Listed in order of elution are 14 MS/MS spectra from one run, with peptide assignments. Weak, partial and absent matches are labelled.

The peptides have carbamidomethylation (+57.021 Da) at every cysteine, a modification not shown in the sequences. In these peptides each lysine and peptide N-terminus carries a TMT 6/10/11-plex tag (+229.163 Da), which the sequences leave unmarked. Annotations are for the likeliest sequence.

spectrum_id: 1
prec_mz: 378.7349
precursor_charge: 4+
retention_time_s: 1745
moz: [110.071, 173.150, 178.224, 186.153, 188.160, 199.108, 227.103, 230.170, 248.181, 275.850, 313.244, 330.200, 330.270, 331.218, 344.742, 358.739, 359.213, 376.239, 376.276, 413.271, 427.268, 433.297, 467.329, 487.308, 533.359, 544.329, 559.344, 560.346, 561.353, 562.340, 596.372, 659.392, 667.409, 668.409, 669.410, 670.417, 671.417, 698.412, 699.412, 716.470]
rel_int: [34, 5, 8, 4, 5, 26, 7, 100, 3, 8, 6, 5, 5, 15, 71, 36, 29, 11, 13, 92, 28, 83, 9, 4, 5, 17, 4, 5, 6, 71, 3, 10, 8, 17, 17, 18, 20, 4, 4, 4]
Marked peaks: {"376.276": "y1", "433.297": "y2", "562.340": "y3", "659.392": "y4", "330.200": "y4 2+", "359.213": "b1", "716.470": "b2", "358.739": "b2 2+", "427.268": "b3 2+", "544.329": "y3-H2O", "331.218": "a1", "199.108": "int. PE-CO", "227.103": "int. PE", "110.071": "immonium H", "230.170": "whole tag"}
Candidate: EKHPEGK - 99%

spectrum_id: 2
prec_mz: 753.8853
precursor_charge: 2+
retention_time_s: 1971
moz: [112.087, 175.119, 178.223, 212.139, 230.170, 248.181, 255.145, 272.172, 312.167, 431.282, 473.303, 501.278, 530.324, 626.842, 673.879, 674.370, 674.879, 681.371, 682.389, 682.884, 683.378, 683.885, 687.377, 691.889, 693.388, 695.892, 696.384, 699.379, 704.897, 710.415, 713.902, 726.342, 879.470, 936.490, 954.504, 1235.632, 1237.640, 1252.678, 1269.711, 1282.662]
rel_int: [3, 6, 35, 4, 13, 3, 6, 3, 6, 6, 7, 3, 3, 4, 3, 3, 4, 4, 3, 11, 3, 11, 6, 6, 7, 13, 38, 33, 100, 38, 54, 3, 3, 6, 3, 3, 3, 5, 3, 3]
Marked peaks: {"175.119": "y1", "272.172": "y2", "501.278": "y5", "699.379": "y7", "473.303": "b2", "530.324": "b3", "255.145": "y2-NH3", "312.167": "y3-NH3", "681.371": "y7-H2O", "879.470": "y9-H3PO4", "936.490": "y10-H3PO4", "710.415": "b5-H3PO4", "704.897": "precursor-H3PO4 2+", "112.087": "immonium R-NH3", "230.170": "whole tag"}
Candidate: SRGPT(ph)PTATGPR - 99%

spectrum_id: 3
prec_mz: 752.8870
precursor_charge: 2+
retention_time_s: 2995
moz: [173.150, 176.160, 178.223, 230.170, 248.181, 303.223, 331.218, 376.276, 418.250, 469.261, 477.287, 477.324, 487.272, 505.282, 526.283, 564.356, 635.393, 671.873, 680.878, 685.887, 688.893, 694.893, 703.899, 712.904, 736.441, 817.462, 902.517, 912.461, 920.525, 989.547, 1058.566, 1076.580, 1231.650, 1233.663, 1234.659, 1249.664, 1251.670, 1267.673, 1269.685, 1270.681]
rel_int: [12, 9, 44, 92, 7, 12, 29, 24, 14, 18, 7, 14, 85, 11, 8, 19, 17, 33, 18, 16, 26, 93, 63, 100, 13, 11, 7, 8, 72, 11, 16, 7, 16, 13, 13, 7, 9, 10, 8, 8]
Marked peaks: {"376.276": "y1", "477.324": "y2", "564.356": "y3", "635.393": "y4", "736.441": "y5", "920.525": "y7", "331.218": "b1", "418.250": "b2", "902.517": "y7-H2O", "989.547": "y8-H3PO4", "1076.580": "y9-H3PO4", "487.272": "b3-H3PO4", "303.223": "a1", "703.899": "precursor-H3PO4 2+", "230.170": "whole tag"}
Candidate: TSS(ph)PSTASTK - 85%; or TSSPS(ph)TASTK - 15%
These differ only in where the modification sits.

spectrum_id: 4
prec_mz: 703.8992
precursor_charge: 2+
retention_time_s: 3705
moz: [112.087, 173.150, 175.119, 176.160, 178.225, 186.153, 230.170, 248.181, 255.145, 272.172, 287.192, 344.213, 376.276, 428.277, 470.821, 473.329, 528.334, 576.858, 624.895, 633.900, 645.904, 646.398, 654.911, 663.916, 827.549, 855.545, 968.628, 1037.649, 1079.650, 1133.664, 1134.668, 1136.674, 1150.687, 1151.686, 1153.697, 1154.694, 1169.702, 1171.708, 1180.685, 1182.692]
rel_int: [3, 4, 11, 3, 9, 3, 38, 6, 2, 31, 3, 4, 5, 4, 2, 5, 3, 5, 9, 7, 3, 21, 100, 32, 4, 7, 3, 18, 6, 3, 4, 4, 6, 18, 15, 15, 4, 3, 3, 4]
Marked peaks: {"175.119": "y1", "272.172": "y2", "287.192": "b1", "344.213": "b2", "855.545": "b5", "428.277": "b5 2+", "968.628": "b6", "255.145": "y2-NH3", "1037.649": "b7-H3PO4", "827.549": "a5", "654.911": "precursor-H3PO4 2+", "112.087": "immonium R-NH3", "230.170": "whole tag"}
Candidate: GGPGKLS(ph)PR - 99%

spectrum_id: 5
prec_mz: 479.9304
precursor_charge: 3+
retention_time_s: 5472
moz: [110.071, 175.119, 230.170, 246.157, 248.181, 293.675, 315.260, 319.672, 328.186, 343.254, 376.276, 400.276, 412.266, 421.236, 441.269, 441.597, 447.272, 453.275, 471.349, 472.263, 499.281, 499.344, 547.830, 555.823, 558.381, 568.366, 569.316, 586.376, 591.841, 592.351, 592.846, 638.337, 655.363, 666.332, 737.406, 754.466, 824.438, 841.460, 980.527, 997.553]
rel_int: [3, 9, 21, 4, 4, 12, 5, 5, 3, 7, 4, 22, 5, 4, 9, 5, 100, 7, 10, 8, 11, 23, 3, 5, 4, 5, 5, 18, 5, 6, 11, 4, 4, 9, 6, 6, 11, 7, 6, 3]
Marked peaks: {"175.119": "y1", "246.157": "y2", "293.675": "y5 2+", "343.254": "b1", "400.276": "b2", "499.344": "b3", "586.376": "b4", "472.263": "y4-NH3", "569.316": "y5-NH3", "655.363": "y6-H3PO4", "328.186": "y6-H3PO4 2+", "841.460": "y8-H3PO4", "421.236": "y8-H3PO4 2+", "997.553": "y10-H3PO4", "499.281": "y10-H3PO4 2+", "568.366": "b4-H2O", "754.466": "b6-H3PO4", "547.830": "b9-H3PO4 2+", "315.260": "a1", "471.349": "a3", "558.381": "a4", "447.272": "precursor-H3PO4 3+", "230.170": "whole tag"}
Candidate: LGVSVS(ph)PSRAR - 99%

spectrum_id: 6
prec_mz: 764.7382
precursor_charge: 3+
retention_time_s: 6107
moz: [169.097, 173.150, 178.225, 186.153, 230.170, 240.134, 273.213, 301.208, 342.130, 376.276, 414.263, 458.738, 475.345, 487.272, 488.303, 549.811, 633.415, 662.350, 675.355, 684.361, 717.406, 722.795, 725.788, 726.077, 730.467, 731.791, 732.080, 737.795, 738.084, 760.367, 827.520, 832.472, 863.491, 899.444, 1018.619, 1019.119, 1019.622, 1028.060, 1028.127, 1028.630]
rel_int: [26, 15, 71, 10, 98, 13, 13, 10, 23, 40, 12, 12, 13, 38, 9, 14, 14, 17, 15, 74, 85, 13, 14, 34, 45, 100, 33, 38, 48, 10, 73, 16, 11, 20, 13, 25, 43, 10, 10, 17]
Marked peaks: {"376.276": "y1", "475.345": "y2", "633.415": "y4", "730.467": "y5", "827.520": "y6", "414.263": "y6 2+", "301.208": "b1", "487.272": "b3", "760.367": "b6", "458.738": "b7 2+", "899.444": "b7-NH3", "684.361": "b12-H3PO4 2+", "273.213": "a1", "732.080": "precursor-H3PO4 3+", "230.170": "whole tag"}
Candidate: AADSGERPLATS(ph)PPGTVK - 90%; or AADSGERPLAT(ph)SPPGTVK - 10%
These differ only in where the modification sits.

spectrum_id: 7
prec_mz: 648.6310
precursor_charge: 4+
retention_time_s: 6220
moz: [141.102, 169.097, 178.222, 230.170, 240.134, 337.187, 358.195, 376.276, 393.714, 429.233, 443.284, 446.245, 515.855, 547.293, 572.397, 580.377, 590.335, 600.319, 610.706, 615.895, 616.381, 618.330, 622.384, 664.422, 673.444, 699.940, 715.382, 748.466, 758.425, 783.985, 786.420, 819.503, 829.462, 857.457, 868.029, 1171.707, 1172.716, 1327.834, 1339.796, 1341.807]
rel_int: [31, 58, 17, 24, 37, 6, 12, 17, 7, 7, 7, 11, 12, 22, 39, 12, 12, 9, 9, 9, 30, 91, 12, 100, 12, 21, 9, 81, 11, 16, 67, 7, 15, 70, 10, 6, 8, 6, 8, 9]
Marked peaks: {"376.276": "y1", "572.397": "y3", "673.444": "y4", "515.855": "y5 2+", "580.377": "y6 2+", "615.895": "y7 2+", "1327.834": "y8", "664.422": "y8 2+", "443.284": "y8 3+", "699.940": "y9 2+", "748.466": "y10 2+", "783.985": "y11 2+", "819.503": "y12 2+", "868.029": "y13 2+", "446.245": "b2", "547.293": "b3", "618.330": "b4", "715.382": "b5", "786.420": "b6", "857.457": "b7", "600.319": "b4-H2O", "590.335": "a4", "758.425": "a6", "829.462": "a7", "141.102": "int. AP-CO", "169.097": "int. AP", "240.134": "int. APA", "337.187": "int. PAAP", "230.170": "whole tag"}
Candidate: SETAPAAPAAPAPAEKTPVK - 99%

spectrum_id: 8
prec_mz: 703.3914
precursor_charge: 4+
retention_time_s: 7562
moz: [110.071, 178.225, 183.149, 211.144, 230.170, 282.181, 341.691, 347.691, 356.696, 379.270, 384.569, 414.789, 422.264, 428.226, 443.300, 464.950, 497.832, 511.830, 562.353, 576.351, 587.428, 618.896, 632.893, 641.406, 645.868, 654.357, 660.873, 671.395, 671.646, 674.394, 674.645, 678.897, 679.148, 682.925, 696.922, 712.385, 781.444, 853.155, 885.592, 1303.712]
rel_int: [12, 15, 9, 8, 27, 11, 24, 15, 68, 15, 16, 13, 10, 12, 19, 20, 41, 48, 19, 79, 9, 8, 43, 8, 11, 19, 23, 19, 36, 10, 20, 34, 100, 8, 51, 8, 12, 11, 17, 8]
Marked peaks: {"587.428": "b1", "379.270": "b3 2+", "414.789": "b4 2+", "885.592": "b5", "443.300": "b5 2+", "511.830": "b6 2+", "576.351": "b7 2+", "384.569": "b7 3+", "632.893": "b8 2+", "422.264": "b8 3+", "696.922": "b9 2+", "464.950": "b9 3+", "428.226": "y4-H3PO4", "712.385": "y6-H3PO4", "356.696": "y6-H3PO4 2+", "660.873": "y12-H3PO4 2+", "781.444": "y14-H3PO4 2+", "678.897": "precursor-H3PO4 4+", "183.149": "int. PL-CO", "211.144": "int. PL", "282.181": "int. PLA", "110.071": "immonium H", "230.170": "whole tag", "679.148": "precursor-H3PO4 4+ isotope"}
Candidate: KVAAGHELQPLAIVDQRPS(ph)SR - 65%; or KVAAGHELQPLAIVDQRPSS(ph)R - 30%
These differ only in where the modification sits.

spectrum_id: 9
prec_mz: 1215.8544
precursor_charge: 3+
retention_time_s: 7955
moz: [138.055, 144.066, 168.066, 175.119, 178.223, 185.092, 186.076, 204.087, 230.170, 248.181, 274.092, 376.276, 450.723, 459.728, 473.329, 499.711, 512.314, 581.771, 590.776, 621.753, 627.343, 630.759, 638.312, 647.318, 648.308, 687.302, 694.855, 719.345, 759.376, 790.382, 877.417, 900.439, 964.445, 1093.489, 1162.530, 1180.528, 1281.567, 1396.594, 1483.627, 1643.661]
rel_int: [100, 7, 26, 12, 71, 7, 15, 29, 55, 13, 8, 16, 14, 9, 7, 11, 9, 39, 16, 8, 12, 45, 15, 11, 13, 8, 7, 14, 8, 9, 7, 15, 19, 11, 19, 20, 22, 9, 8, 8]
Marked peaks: {"175.119": "y1", "648.308": "y7", "719.345": "y8", "790.382": "y9", "877.417": "y10", "964.445": "y11", "1093.489": "y12", "1180.528": "y13", "1281.567": "y14", "1396.594": "y15", "1483.627": "y16", "1643.661": "y17", "499.711": "b7 2+", "630.759": "b9 2+", "687.302": "b10 2+", "512.314": "b3-H3PO4", "627.343": "b4-H3PO4", "900.439": "b7-H3PO4", "450.723": "b7-H3PO4 2+", "1162.530": "b9-H3PO4", "581.771": "b9-H3PO4 2+", "621.753": "b9-H2O 2+", "638.312": "b10-H3PO4 2+", "694.855": "b11-H3PO4 2+", "759.376": "b12-H3PO4 2+", "230.170": "whole tag"}
Candidate: RGS(ph)DASDFDLLETQSACSDTSESSAAGGQGSSR - 80%; or RGSDAS(ph)DFDLLETQSACSDTSESSAAGGQGSSR - 15%
These differ only in where the modification sits.

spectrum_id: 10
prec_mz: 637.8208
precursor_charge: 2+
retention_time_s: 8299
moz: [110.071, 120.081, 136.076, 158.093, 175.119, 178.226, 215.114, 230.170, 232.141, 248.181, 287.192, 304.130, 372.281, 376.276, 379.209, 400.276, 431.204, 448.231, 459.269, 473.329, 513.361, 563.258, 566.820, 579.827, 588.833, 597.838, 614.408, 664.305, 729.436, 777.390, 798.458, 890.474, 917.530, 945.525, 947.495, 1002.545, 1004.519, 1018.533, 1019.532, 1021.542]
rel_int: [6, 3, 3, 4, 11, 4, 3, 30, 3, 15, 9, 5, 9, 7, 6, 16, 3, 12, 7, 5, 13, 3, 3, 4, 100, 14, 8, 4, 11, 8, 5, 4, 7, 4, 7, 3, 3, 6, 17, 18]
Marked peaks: {"175.119": "y1", "232.141": "y2", "379.209": "y3", "287.192": "b1", "400.276": "b2", "513.361": "b3", "614.408": "b4", "729.436": "b5", "158.093": "y1-NH3", "215.114": "y2-NH3", "448.231": "y4-H3PO4", "563.258": "y5-H3PO4", "664.305": "y6-H3PO4", "777.390": "y7-H3PO4", "890.474": "y8-H3PO4", "798.458": "b6-H3PO4", "945.525": "b7-H3PO4", "1002.545": "b8-H3PO4", "372.281": "a2", "588.833": "precursor-H3PO4 2+", "120.081": "immonium F", "230.170": "whole tag"}
Candidate: GIITDS(ph)FGR - 50%; or GILTDS(ph)FGR - 50%
Leucine and isoleucine cannot be told apart here.

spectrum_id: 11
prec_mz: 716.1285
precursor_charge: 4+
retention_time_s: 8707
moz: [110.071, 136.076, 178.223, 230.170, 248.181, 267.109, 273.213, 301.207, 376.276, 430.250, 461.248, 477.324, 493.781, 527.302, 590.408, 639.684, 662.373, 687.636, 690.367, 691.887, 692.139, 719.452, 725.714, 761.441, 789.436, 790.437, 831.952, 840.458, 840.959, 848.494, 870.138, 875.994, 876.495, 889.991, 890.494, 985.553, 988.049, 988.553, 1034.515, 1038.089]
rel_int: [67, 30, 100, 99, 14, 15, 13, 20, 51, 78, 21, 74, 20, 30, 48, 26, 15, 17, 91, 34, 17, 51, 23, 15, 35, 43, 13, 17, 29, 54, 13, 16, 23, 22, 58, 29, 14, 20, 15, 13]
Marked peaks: {"376.276": "y1", "477.324": "y2", "590.408": "y3", "719.452": "y4", "848.494": "y5", "985.553": "y6", "301.207": "b1", "430.250": "b2", "527.302": "b3", "690.367": "b4", "789.436": "b5", "988.049": "y13-H3PO4 2+", "840.458": "b11-H3PO4 2+", "889.991": "b12-H3PO4 2+", "273.213": "a1", "662.373": "a4", "761.441": "a5", "267.109": "int. HE", "110.071": "immonium H", "136.076": "immonium Y", "230.170": "whole tag", "840.959": "b11-H3PO4 2+ isotope", "988.553": "y13-H3PO4 2+ isotope"}
Candidate: AEPYVAS(ph)EYKTVHEELTK - 70%; or AEPYVASEYKT(ph)VHEELTK - 30%
These differ only in where the modification sits.

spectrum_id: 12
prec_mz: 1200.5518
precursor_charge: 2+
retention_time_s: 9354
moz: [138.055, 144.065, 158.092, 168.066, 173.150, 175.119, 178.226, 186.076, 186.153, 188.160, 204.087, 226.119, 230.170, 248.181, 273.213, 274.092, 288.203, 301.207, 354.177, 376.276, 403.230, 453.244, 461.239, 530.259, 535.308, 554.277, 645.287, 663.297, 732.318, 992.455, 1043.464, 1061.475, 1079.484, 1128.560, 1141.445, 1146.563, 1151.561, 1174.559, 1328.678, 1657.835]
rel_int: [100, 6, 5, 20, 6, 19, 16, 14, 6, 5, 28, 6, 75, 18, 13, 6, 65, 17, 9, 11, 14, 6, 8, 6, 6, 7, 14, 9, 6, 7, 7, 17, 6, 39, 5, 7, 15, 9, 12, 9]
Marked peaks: {"175.119": "y1", "288.203": "y2", "403.230": "y3", "1128.560": "y11", "1328.678": "y13", "1657.835": "y16", "301.207": "b1", "461.239": "b2", "158.092": "y1-NH3", "530.259": "b3-H3PO4", "645.287": "b4-H3PO4", "732.318": "b5-H3PO4", "1061.475": "b8-H3PO4", "1141.445": "b8-H2O", "1174.559": "b9-H3PO4", "273.213": "a1", "1151.561": "precursor-H3PO4 2+", "226.119": "int. PAG", "354.177": "int. PAGQ", "453.244": "int. PAGQV", "230.170": "whole tag"}
Candidate: ACS(ph)DSLESIPAGQVASDDLR - 75%; or ACSDS(ph)LESIPAGQVASDDLR - 25%
These differ only in where the modification sits.

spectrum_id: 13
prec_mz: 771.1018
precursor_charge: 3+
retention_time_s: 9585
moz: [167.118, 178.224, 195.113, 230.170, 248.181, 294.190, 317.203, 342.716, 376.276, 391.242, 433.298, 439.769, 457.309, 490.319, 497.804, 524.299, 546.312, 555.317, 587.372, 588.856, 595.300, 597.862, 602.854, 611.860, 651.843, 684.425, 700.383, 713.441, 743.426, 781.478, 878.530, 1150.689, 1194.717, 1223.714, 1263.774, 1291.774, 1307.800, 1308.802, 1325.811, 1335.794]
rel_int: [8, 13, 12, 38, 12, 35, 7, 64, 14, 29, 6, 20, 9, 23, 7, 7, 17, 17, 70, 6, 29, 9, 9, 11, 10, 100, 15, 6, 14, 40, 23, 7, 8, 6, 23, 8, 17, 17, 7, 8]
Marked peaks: {"376.276": "y1", "433.298": "y2", "490.319": "y3", "587.372": "y4", "294.190": "y4 2+", "684.425": "y5", "342.716": "y5 2+", "781.478": "y6", "391.242": "y6 2+", "878.530": "y7", "439.769": "y7 2+", "457.309": "b2", "555.317": "b10-H3PO4 2+", "595.300": "b10-H2O 2+", "611.860": "b11-H3PO4 2+", "651.843": "b11-H2O 2+", "1335.794": "b12-H3PO4", "167.118": "int. PP-CO", "195.113": "int. PP", "230.170": "whole tag"}
Candidate: ARPTSAGGLS(ph)LLPPPPGGK - 75%; or ARPTS(ph)AGGLSLLPPPPGGK - 15%; or ARPT(ph)SAGGLSLLPPPPGGK - 5%
These differ only in where the modification sits.

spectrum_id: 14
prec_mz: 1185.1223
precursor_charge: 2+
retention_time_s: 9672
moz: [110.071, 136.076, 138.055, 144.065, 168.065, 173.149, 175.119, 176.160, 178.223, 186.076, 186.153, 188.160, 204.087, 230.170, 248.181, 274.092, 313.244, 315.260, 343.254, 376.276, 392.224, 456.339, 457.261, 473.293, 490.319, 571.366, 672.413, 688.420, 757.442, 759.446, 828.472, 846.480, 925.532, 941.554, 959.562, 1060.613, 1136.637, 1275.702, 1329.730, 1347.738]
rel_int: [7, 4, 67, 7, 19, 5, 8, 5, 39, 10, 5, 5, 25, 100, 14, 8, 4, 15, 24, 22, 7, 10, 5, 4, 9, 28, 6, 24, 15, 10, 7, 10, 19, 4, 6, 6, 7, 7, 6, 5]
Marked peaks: {"376.276": "y1", "490.319": "y2", "688.420": "y4", "343.254": "b1", "456.339": "b2", "571.366": "b3", "672.413": "b4", "759.446": "b5", "846.480": "b6", "959.562": "b7", "1060.613": "b8", "1275.702": "b10", "473.293": "y2-NH3", "757.442": "y5-H3PO4", "925.532": "y7-H3PO4", "828.472": "b6-H2O", "941.554": "b7-H2O", "315.260": "a1", "230.170": "whole tag"}
Candidate: ILDTSSLTQSAPAS(ph)PTNK - 99%

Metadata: Organism: Mus musculus. Digestion protease: trypsin. Recorded with HCD fragmentation (instrument: Orbitrap Fusion Lumos).